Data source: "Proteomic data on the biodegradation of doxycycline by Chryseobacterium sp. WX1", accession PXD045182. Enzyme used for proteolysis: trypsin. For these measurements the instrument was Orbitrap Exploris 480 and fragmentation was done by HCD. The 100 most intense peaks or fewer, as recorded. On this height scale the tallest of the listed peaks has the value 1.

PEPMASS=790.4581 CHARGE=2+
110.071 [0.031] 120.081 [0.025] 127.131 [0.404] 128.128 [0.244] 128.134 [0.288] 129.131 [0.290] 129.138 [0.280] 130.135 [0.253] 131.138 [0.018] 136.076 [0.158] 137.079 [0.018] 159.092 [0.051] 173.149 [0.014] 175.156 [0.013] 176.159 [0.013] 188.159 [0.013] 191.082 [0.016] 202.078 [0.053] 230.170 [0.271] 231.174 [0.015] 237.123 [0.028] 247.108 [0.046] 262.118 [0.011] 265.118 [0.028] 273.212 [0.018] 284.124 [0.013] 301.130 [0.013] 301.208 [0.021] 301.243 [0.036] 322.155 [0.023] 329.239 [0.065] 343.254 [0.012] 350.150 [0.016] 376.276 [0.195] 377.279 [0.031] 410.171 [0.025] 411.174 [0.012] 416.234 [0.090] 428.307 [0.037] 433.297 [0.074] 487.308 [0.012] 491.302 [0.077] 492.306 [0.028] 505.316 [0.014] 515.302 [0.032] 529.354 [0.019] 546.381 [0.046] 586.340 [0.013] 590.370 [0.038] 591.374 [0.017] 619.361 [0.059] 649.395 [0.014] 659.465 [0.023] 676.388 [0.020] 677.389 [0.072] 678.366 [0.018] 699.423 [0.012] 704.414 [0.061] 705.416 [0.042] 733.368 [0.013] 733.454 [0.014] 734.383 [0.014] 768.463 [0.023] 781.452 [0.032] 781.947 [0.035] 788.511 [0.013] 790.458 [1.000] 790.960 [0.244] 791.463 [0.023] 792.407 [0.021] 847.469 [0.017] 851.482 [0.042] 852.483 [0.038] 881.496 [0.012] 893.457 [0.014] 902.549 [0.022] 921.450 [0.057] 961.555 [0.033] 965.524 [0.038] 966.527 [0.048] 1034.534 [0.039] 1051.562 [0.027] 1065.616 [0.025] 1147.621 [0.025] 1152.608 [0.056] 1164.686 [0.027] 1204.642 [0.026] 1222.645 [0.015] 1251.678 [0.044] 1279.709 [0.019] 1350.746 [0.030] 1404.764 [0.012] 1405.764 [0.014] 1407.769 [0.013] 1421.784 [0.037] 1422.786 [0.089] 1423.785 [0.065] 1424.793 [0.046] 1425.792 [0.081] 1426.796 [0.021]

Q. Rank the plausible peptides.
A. [TMT6plex]-ADVYNEIIGK[TMT6plex] (confidence 99%)

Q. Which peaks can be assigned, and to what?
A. 790.458 (p^2), 127.131 (reporter), 129.131 (reporter), 128.134 (reporter), 129.138 (reporter), 230.170 (cleaved tag), 130.135 (reporter), 128.128 (reporter), 790.960 (p^2 isotope), 376.276 (y1), 136.076 (immonium Y), 416.234 (b2), 433.297 (y2), 921.450 (b6), 546.381 (y3), 1034.534 (b7), 781.947 (p-NH3^2), 781.452 (p-H2O^2), 515.302 (b3), 377.279 (y1 isotope), 1164.686 (y8), 1204.642 (b9), 1065.616 (y7), 1147.621 (b8), 659.465 (y4), 791.463 (p^2 2nd isotope), 902.549 (y6), 792.407 (b5), 301.208 (b1), 529.354 (y3-NH3), 1279.709 (y9), 137.079 (immonium Y isotope), 273.212 (a1), 131.138 (reporter), 678.366 (b4), 231.174 (cleaved tag isotope), 893.457 (a6), 788.511 (y5), 487.308 (a3)

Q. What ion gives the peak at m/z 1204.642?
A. The peak at m/z 1204.642 is assigned to b9, which represents the first 9 residues (ADVYNEIIG), charge 1+.

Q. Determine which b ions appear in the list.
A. b1, b2, b3, b4, b5, b6, b7, b8 and b9.

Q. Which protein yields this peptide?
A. Outer membrane protein assembly factor BamA (bamA, A0AAJ1VKB9, Chryseobacterium gambrini), residues 674 to 683; number of other genes with the same peptide: 2.

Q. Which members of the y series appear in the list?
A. y1, y2, y3, y4, y5, y6, y7, y8 and y9.